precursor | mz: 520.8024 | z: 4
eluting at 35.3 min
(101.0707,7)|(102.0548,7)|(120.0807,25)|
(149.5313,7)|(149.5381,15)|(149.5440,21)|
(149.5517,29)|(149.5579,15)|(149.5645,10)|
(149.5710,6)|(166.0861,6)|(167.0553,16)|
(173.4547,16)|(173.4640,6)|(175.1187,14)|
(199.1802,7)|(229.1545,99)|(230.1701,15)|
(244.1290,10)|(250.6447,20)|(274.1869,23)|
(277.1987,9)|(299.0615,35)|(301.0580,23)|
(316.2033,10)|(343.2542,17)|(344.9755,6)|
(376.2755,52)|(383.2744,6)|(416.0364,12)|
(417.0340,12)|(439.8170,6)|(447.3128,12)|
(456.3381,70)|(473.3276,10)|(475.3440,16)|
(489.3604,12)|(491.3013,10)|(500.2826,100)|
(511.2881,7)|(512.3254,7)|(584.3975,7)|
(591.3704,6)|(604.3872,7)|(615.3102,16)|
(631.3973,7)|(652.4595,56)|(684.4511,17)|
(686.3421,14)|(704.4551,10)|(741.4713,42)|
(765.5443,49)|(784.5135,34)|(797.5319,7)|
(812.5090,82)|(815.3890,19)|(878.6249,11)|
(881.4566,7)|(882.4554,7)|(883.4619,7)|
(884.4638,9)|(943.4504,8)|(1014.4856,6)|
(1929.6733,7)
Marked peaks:
101.0707 → Q immonium
102.0548 → E immonium
175.1187 → y1
230.1701 → whole tag
250.6447 → y4^2
274.1869 → y2
343.2542 → b1
456.3381 → b2
500.2826 → y4
615.3102 → y5
652.4595 → b4
686.3421 → y6
765.5443 → b5
815.3890 → y7
878.6249 → b6
943.4504 → y8
1014.4856 → y9
Assignment: [+229.1629]-LLPVLLSTAQEADPEVR - very high
Modified residues: a TMT 6/10/11-plex tag on the N-terminus; Calculated monoisotopic mass: 2079.1779 Da; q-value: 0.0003; Protein: Importin-4 (IPO4, Q8TEX9); Measured neutral mass: 2079.180 Da; Residues whose order the peaks leave open: P3-V4, S7-T8, P14-E15

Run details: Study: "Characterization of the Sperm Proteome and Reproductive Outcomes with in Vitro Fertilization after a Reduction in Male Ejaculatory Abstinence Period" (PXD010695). The sample is from Homo sapiens. Enzymatic digestion was performed using trypsin. The instrument in this experiment was Orbitrap Fusion; ions were fragmented by HCD.